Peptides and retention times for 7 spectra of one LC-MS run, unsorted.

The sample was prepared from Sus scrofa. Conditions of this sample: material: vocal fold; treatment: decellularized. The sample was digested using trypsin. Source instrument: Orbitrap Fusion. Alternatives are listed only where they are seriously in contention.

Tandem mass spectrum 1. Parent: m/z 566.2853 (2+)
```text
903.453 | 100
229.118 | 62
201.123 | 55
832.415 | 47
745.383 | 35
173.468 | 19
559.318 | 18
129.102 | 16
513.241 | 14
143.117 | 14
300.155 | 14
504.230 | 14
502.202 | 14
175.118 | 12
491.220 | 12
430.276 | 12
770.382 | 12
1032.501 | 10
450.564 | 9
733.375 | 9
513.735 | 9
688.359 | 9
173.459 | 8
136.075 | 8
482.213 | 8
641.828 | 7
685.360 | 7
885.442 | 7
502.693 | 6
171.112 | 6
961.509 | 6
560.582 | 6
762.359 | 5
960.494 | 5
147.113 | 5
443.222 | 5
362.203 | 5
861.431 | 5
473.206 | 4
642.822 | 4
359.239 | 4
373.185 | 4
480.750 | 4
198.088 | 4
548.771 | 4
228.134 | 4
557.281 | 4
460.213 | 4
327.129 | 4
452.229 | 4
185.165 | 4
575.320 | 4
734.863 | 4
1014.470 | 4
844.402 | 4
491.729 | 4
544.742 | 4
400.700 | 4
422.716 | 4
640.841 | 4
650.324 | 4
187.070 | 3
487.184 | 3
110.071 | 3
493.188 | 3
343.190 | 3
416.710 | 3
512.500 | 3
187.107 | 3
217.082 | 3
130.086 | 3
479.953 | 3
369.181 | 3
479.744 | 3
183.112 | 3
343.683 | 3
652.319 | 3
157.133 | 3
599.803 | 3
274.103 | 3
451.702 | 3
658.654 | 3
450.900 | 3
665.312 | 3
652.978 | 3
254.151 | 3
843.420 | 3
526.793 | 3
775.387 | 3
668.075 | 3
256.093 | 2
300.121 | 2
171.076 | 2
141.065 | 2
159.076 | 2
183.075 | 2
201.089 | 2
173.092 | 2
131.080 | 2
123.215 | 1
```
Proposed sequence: VEASGEEAALR, 99%
Fragment ions: y9 = 903.453, b2 = 229.118, a2 = 201.123, y8 = 832.415, y7 = 745.383, y5 = 559.318, b3 = 300.155, y1 = 175.118, y4 = 430.276, y10 = 1032.501, y6 = 688.359, y9-H2O = 885.442, y9-H2O^2 = 443.222, y3 = 359.239, precursor-H2O^2 = 557.281, y9^2 = 452.229, int GE = 187.070, y8^2 = 416.710, int SGE = 274.103, int SGE-H2O = 256.093, int AS-H2O = 141.065, int AS = 159.076, int EA-H2O = 183.075, int EA = 201.089, int EA-CO = 173.092, int AS-CO = 131.080
RT: 23.0 min

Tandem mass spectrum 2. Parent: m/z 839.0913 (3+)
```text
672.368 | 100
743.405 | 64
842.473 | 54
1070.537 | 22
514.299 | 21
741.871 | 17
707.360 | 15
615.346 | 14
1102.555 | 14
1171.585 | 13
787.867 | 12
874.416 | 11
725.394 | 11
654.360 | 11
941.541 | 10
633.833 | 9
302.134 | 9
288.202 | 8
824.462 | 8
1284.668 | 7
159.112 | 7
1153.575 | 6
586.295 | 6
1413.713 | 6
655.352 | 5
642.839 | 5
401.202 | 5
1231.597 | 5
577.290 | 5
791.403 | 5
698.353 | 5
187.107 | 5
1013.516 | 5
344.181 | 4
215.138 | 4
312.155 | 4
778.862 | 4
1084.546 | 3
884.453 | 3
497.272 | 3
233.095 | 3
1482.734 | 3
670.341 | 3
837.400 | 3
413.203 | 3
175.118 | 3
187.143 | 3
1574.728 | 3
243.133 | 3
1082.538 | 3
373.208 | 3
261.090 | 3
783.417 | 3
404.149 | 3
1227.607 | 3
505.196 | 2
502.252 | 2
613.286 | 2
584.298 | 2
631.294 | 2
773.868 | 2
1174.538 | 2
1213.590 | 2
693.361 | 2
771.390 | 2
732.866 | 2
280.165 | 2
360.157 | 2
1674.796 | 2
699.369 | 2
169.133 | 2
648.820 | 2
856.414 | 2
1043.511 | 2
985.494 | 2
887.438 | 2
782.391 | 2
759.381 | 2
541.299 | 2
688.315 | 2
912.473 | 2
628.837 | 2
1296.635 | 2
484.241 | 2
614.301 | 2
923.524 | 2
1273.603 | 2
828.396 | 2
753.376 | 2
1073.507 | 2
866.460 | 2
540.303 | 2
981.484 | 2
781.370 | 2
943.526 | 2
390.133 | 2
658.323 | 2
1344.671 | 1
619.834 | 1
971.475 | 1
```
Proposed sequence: SVDVTEKDPVTLEC(cm)VVAGTPELR, 99%
Fragment ions: y6 = 672.368, y7 = 743.405, y8 = 842.473, b10 = 1070.537, y4 = 514.299, b13^2 = 707.360, y5 = 615.346, y10 = 1102.555, b11 = 1171.585, b14^2 = 787.867, b8 = 874.416, y7-H2O = 725.394, y6-H2O = 654.360, y9 = 941.541, b12-H2O^2 = 633.833, b3 = 302.134, y2 = 288.202, y8-H2O = 824.462, b12 = 1284.668, a2 = 159.112, b11-H2O = 1153.575, b11^2 = 586.295, b13 = 1413.713, b12^2 = 642.839, b4 = 401.202, y11 = 1231.597, b11-H2O^2 = 577.290, b13-H2O^2 = 698.353, b2 = 187.107, int TLE = 344.181, int TL = 215.138, int DPV = 312.155, b14-H2O^2 = 778.862, y10-H2O = 1084.546, y4-NH3 = 497.272, int C(cm)V-CO = 233.095, b15^2 = 837.400, int DPVT = 413.203, y1 = 175.118, int TL-CO = 187.143, b14 = 1574.728, int LE = 243.133, a4 = 373.208, int C(cm)V = 261.090, int LEC(cm) = 404.149, int TLEC(cm) = 505.196, b5 = 502.252, b6-H2O = 613.286, b6 = 631.294, y11-H2O = 1213.590, int C(cm)VV = 360.157, b7 = 759.381, b5-H2O = 484.241, y9-H2O = 923.524, b15-H2O^2 = 828.396, int PVTLE = 540.303, int EC(cm)V = 390.133, y12 = 1344.671, b9 = 971.475
RT: 89.3 min

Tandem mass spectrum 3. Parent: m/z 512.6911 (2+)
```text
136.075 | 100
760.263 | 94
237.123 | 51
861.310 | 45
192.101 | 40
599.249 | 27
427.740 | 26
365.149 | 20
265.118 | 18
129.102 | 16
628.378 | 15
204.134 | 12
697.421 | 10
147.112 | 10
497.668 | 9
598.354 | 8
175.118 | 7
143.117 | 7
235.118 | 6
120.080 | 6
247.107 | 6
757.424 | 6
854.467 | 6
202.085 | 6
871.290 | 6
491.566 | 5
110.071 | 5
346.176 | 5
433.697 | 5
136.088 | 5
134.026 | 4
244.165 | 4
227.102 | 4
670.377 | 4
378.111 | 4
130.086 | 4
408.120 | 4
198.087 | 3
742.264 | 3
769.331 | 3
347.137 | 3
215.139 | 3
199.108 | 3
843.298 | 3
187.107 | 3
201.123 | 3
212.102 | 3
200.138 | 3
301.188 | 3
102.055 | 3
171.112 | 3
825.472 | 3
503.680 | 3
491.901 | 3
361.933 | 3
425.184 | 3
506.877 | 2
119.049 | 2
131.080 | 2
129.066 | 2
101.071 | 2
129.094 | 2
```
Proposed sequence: YTC(cm)SFC(cm)GK, 99%
Fragment ions: imm Y = 136.075, y6 = 760.263, a2 = 237.123, y7 = 861.310, y5 = 599.249, y3 = 365.149, b2 = 265.118, y1-H2O = 129.102, y2 = 204.134, y1 = 147.112, imm F = 120.080, b2-H2O = 247.107, y1-NH3 = 130.086, b3-H2O = 408.120, y3-H2O = 347.137, y7-H2O = 843.298, y2-NH3 = 187.107, precursor-H2O^2 = 503.680
RT: 35.6 min

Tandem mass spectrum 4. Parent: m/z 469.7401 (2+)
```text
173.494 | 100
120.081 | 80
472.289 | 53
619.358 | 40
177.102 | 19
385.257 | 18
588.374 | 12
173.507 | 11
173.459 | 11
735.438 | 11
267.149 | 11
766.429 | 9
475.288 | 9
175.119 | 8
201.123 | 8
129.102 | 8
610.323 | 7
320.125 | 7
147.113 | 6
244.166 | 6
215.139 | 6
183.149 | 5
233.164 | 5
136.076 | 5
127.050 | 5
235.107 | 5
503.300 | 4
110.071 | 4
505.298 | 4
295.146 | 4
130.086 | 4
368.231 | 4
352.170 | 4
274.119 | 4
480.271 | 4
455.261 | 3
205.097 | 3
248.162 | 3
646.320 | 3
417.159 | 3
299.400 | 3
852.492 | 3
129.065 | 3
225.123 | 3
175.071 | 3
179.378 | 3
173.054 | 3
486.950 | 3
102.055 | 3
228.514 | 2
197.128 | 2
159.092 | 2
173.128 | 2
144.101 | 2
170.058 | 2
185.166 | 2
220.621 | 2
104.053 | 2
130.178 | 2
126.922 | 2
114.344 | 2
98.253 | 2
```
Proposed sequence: GDFFSPIR, 99%
Fragment ions: imm F = 120.081, y4 = 472.289, y5 = 619.358, y3 = 385.257, y6 = 766.429, y1 = 175.119, b3 = 320.125, y3-NH3 = 368.231, y4-NH3 = 455.261, b2 = 173.054
RT: 70.2 min

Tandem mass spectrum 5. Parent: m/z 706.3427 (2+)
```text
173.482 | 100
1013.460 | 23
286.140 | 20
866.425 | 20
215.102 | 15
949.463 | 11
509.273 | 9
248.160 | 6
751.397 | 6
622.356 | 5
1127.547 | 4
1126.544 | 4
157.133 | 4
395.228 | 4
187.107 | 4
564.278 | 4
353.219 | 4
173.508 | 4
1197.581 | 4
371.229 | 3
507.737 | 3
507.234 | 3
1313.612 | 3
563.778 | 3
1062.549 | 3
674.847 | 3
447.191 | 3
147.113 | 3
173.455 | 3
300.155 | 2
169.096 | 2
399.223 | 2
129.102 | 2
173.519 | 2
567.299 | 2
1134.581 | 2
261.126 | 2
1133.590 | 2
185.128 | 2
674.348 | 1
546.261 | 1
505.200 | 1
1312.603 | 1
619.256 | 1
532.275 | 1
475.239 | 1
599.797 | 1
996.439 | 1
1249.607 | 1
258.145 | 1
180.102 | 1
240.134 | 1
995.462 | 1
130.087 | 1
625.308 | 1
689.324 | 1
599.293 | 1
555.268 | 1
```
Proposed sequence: VDALM(ox)DEINFTK, 99%
Fragment ions: y8 = 1013.460, b3 = 286.140, y7 = 866.425, b2 = 215.102, y8-CH4SO = 949.463, y4 = 509.273, y2 = 248.160, y6 = 751.397, y5 = 622.356, y9 M+1 = 1127.547, y9 = 1126.544, int AL-CO = 157.133, y3 = 395.228, a2 = 187.107, y9^2 M+1 = 564.278, y10 = 1197.581, a4 = 371.229, y8^2 M+1 = 507.737, y8^2 = 507.234, y9^2 = 563.778, y9-CH4SO = 1062.549, int DALM(ox) = 447.191, y1 = 147.113, int DAL = 300.155, b4 = 399.223, y1-H2O = 129.102, y10-CH4SO^2 = 567.299, int LM(ox) = 261.126, y10-CH4SO = 1133.590, int AL = 185.128, precursor-CH4SO^2 = 674.348, b5 = 546.261, y11 = 1312.603, y10^2 M+1 = 599.797, y8-NH3 = 996.439, a3 = 258.145, y1-NH3 = 130.087, y10^2 = 599.293, y9-NH3^2 = 555.268
RT: 70.6 min

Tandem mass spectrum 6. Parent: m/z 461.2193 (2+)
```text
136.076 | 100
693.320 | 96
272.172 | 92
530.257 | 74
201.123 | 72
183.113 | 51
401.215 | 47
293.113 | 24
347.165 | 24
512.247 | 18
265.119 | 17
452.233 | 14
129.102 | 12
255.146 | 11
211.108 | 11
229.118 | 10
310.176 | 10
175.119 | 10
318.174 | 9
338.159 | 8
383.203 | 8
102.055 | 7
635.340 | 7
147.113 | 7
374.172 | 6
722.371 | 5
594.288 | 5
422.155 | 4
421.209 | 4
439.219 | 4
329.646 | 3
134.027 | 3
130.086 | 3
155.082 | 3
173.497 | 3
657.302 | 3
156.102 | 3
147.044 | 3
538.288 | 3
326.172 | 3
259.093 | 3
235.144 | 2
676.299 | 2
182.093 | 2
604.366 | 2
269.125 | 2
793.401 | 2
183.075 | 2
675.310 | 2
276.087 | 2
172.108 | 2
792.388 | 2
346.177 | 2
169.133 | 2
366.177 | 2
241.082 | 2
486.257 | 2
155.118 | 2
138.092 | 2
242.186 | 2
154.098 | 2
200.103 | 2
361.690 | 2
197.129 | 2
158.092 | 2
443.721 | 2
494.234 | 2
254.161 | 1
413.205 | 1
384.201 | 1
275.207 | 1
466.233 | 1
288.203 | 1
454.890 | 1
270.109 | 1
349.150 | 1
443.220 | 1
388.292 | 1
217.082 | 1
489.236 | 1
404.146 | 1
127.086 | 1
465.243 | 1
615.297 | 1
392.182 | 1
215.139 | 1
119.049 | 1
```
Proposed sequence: EVYEEPR, 99%
Fragment ions: imm Y = 136.076, y5 = 693.320, y2 = 272.172, y4 = 530.257, a2 = 201.123, y3 = 401.215, int YE = 293.113, y5^2 = 347.165, y4-H2O = 512.247, int YE-CO = 265.119, y2-NH3 = 255.146, b2-H2O = 211.108, b2 = 229.118, y1 = 175.119, y5-H2O^2 = 338.159, y3-H2O = 383.203, a1 = 102.055, b3-H2O = 374.172, int YEE = 422.155, int EE = 259.093, y5-NH3 = 676.299, y5-H2O = 675.310, y6 = 792.388, int EE-H2O = 241.082, y1-NH3 = 158.092, y2-H2O = 254.161, int YEE-H2O = 404.146, b3 = 392.182
Another precursor seems to contribute: KLEDEC(cm)SELKK/3 at m/z 460.56, with y1 = 147.113, b2 = 242.186, y2 = 275.207, y3 = 388.292, b4 = 486.257, y5 = 604.366, b5 = 615.297
RT: 19.1 min

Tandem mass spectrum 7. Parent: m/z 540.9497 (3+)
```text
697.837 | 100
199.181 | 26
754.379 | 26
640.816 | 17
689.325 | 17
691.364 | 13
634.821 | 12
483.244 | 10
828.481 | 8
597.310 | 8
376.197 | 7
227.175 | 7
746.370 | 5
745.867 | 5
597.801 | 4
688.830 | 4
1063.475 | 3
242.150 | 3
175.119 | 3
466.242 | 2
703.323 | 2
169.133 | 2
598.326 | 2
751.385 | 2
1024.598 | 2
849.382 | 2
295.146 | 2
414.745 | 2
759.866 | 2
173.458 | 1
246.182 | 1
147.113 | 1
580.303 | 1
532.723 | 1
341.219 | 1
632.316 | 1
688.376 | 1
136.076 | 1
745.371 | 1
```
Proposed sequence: LLNSIDVDREQYR, 99%
Fragment ions: y11^2 = 697.837, a2 = 199.181, y12^2 = 754.379, y10^2 = 640.816, y11-NH3^2 = 689.325, y7^2 = 483.244, y5^2 = 376.197, b2 = 227.175, y12-NH3^2 M+1 = 746.370, y12-NH3^2 = 745.867, y11-H2O^2 = 688.830, y8-NH3 = 1063.475, y1 = 175.119, y3 = 466.242, y5 = 751.385, y6-NH3 = 849.382, b3 = 341.219, imm Y = 136.076, y12-H2O^2 = 745.371
RT: 46.0 min